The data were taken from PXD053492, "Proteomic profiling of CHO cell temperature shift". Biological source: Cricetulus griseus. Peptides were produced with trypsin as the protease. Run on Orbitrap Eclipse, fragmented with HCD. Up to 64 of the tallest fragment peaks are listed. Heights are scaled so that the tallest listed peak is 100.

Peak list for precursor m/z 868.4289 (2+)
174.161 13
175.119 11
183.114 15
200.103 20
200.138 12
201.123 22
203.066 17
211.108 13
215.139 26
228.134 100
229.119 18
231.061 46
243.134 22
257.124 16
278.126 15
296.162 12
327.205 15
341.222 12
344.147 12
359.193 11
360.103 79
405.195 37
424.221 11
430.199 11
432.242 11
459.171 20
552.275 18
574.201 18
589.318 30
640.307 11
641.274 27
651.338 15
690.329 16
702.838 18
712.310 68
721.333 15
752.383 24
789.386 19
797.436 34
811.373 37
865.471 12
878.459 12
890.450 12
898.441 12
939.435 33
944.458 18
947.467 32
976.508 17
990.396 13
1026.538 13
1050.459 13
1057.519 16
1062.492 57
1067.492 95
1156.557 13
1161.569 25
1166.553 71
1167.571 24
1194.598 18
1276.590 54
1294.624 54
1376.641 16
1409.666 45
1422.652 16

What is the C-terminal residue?
The residue is glutamate (E).

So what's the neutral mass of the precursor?
1734.843 Da, found by subtracting 1.00728 from the m/z and multiplying the difference by 2.

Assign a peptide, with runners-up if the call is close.
LNVSQDDVLYALKEE
Match confidence: highly likely, 90%

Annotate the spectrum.
- y3 +KEE, 405.195
- y5 +AL, 589.318
- y6 +Y, 752.383
- y7 +L, 865.471
- y10 +DDV, 1194.598
- y12 +SQ, 1409.666
- b2 +LN, 228.134
- b3 +V, 327.205
- b2-NH3, 211.108
- a2, 200.138

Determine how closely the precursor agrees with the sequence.
Calculation gives m/z 868.4411, hence an error of -14.0 ppm.